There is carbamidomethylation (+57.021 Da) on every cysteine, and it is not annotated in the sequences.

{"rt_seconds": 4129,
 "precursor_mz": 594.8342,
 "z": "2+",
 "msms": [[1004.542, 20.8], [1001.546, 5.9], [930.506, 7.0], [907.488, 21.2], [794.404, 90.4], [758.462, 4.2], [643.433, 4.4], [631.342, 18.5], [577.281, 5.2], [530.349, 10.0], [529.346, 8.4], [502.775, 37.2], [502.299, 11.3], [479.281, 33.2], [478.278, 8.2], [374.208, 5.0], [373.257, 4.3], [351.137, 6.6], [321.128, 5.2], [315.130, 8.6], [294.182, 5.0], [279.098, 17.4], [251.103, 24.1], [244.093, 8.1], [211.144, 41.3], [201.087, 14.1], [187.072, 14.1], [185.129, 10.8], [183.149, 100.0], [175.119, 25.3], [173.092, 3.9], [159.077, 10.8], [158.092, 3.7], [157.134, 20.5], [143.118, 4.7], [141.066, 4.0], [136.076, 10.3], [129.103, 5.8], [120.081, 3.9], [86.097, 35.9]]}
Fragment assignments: 86.097: imm(L/I), 136.076: imm(Y), 157.134: a(2), 158.092: y(1)-NH3, 175.119: y(1), 183.149: int(PI-CO), 185.129: b(2), 211.144: int(PI), 373.257: y(3), 374.208: int(PIY), 502.299: y(4), 502.775: y(8)++, 631.342: y(5), 794.404: y(6), 907.488: y(7), 1004.542: y(8)
Candidates, best first:
1. LAPIYEEVVR: 0.99
Molecular formula: C55H89N13O16 | Monoisotopic mass: 1187.6550 Da | Share of listed intensity explained: 67% | Bonds covered: 7 of 9 | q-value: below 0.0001 | Protein: Glutamate dehydrogenase (Pden_3872, A1B8U4) | Protein positions: 8-17 | Taxon: Paracoccus denitrificans

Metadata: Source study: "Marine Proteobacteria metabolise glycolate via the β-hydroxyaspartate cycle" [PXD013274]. This sample is of Paracoccus denitrificans PD1222 origin. Experimental condition: strain: PD1222; material: cells; time: mid-exponential phase; extract: SDS lysate, tryptic peptides (SP3). The digest was prepared with trypsin. MS/MS acquired on Q Exactive.